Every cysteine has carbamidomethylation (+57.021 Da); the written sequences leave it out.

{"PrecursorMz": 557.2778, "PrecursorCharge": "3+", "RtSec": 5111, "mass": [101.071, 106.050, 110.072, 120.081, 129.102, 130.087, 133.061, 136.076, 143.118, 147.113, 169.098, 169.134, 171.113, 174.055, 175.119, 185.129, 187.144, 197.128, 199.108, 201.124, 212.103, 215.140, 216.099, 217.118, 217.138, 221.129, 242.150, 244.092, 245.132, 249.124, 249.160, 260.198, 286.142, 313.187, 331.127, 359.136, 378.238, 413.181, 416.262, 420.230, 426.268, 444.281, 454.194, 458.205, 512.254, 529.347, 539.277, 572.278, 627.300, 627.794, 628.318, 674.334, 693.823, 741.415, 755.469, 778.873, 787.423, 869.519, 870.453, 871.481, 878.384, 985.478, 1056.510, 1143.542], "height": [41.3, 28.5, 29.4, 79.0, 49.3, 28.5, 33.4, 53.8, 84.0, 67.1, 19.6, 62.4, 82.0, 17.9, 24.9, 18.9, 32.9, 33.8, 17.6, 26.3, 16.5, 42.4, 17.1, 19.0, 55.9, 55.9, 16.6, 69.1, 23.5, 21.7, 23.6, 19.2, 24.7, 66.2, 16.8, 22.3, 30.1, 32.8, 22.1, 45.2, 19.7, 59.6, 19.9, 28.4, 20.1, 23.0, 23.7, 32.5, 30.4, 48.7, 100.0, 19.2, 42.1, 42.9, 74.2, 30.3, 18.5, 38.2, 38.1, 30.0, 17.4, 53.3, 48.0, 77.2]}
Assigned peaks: y5 = 628.32; a2 = 143.12; b2 = 171.11; y10 = 1143.54; y1 = 147.11; y8 = 985.48; y1-H2O = 129.10; y11-NH3^2 = 627.79; y9 = 1056.51; y3 = 420.23; y6 = 741.42; y12^2 = 693.82; Q immonium = 101.07; y7 = 870.45; y10^2 = 572.28; y11-H2O^2 = 627.30; y14^2 = 778.87; H immonium = 110.07; y1-NH3 = 130.09; internal GLD = 286.14; y4-H2O = 539.28; y2 = 260.20; internal DQS = 331.13
Best candidate: LGLDQSADEIAHCLK (confident)
PTMs: only the fixed ones
Molecular formula: C70H116N20O25S
Calculated monoisotopic mass: 1668.8141 Da
Mass error: -1.5 ppm
Matched intensity: 44%
Bonds covered: 12 of 14
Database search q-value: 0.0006
Precursor neutral mass: 1668.812 Da
Residues whose order the peaks leave open: D4-Q5, A11-H12

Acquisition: Proteolytic enzyme: trypsin. Frag. method: HCD.